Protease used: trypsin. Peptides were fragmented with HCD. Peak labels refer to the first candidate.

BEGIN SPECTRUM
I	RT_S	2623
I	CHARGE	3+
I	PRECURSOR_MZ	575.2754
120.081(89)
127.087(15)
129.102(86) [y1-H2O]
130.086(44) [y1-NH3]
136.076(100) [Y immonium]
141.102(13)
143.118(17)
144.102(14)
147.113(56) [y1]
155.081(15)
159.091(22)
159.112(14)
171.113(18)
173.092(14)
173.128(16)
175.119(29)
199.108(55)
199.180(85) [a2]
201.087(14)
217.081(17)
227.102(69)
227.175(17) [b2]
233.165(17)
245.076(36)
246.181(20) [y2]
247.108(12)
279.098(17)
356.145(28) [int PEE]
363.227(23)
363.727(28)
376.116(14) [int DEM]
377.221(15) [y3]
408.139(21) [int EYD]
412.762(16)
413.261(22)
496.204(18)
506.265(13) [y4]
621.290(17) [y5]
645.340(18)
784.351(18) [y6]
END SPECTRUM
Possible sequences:
  LLPEEGTAEYDEMVK | secure
Observed mass: 1722.804 Da; Order taken from the database: P3-E9